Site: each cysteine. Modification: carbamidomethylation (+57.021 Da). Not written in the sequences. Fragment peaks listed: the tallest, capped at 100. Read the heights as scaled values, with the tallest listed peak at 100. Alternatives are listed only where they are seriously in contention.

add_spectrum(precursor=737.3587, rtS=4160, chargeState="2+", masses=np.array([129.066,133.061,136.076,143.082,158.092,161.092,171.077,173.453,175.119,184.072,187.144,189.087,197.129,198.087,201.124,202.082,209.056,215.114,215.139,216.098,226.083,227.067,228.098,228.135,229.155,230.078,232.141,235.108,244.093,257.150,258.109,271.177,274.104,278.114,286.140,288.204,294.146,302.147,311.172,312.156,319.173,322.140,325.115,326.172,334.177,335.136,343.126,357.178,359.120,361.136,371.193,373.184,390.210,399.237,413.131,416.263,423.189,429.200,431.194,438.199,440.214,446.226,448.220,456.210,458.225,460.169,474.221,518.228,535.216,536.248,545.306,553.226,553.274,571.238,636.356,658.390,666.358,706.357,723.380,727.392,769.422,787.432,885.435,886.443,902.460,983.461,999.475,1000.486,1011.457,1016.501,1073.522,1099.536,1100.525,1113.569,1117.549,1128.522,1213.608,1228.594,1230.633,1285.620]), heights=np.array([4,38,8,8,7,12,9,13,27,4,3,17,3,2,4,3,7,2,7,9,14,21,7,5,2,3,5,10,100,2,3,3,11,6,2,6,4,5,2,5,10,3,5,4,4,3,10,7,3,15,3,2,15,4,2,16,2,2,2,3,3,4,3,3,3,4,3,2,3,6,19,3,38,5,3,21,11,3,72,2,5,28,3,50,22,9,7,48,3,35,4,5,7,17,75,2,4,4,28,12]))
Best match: STGDLNYGIYASGR (90%)
Elemental formula: C63H96N18O23
Theoretical neutral mass: 1472.6896 Da
Precursor mass error: +9.0 ppm
Intensity explained: 43%
Backbone bonds with an ion: 12 of 13
Precursor neutral mass: 1472.703 Da
Order not fixed by the main ion series: S1-T2
Fragment ions: 723.38 = y7 | 886.44 = y8 | 1000.49 = y9 | 553.27 = y5 | 175.12 = y1 | 189.09 = b2 | 1113.57 = y10 | 361.14 = b4 | 390.21 = y4 | 1285.62 = y12 | 161.09 = a2 | 274.10 = int TGD | 666.36 = y6 | 343.13 = b4-H2O | 319.17 = y3 | 983.46 = y9-NH3 | 216.10 = int ASG | 171.08 = b2-H2O | 136.08 = Y immonium | 228.10 = b3-H2O | 158.09 = y1-NH3 | 536.25 = y5-NH3 | 302.15 = y3-NH3 | 571.24 = b6-NH3 | 232.14 = y2 | 334.18 = int YGI | 1228.59 = y11 | 446.23 = a5 | 448.22 = int LNYG | 474.22 = b5 | 456.21 = b5-H2O | 335.14 = int NYG | 322.14 = int YAS | 706.36 = y7-NH3 | 286.14 = int GDL | 373.18 = y4-NH3 | 215.11 = y2-NH3 | 198.09 = int ASG-H2O

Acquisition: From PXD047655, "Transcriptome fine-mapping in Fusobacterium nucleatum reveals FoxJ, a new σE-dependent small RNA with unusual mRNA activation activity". Species: Fusobacterium nucleatum subsp. nucleatum ATCC 23726. Conditions of this sample: strain: ATCC 23726; material: cells; genome: NZ_CP028109.1. Protease: trypsin. Fragment spectra were generated by HCD and measured on Orbitrap Fusion.